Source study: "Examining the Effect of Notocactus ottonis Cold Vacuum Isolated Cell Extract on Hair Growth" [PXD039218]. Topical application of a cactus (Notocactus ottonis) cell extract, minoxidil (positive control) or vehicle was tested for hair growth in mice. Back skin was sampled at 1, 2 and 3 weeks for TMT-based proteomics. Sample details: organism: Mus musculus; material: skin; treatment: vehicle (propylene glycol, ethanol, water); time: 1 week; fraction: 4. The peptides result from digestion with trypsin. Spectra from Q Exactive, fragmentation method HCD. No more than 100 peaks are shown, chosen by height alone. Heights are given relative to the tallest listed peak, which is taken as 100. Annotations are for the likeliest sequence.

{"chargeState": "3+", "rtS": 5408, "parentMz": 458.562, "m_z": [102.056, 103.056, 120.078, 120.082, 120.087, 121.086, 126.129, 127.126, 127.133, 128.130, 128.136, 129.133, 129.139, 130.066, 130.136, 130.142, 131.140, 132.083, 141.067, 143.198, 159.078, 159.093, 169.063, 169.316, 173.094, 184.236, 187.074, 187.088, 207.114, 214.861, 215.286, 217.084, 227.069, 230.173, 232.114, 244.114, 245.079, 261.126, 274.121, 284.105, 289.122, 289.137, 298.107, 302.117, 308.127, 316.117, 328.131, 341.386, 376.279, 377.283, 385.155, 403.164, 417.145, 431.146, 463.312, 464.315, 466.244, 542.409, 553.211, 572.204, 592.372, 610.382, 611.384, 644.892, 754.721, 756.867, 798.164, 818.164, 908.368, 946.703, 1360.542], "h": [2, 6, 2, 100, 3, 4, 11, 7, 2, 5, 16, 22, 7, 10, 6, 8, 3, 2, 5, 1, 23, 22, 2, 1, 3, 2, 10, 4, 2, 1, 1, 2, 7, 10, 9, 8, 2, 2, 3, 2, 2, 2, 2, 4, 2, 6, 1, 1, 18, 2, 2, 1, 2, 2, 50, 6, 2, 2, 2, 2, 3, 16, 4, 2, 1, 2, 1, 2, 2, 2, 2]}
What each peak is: 376.279 y1+ +K(tmt); 463.312 y2+ +S; 610.382 y3+ +F; 187.074 b2+ +DA; 316.117 b3+ +E; 431.146 b4+ +D; 592.372 y3-H2O+; 169.063 b2-H2O+; 298.107 b3-H2O+; 159.078 a2+; 217.084 internal ED-CO; 227.069 internal ED-H2O; 245.079 internal ED; 274.121 internal DW-CO; 302.117 internal DW; 102.056 E immonium; 120.082 F immonium; 159.093 W immonium; 230.173 whole tag; 126.129 reporter ion; 127.126 reporter ion; 127.133 reporter ion; 128.130 reporter ion; 128.136 reporter ion; 129.133 reporter ion; 129.139 reporter ion; 130.136 reporter ion; 130.142 reporter ion; 131.140 reporter ion; 121.086 F immonium M+1; 377.283 y1+ M+1; 464.315 y2+ M+1; 611.384 y3+ M+1
Candidate sequences:
- DAEDWFFSK(tmt) - 0.99
PTMs: a TMT 6/10/11-plex tag on K9
Explained intensity: 80%
Bonds covered: 6 of 8
Neutral mass: 1372.664 Da
Residues whose order the peaks leave open: D1-A2, W5-F6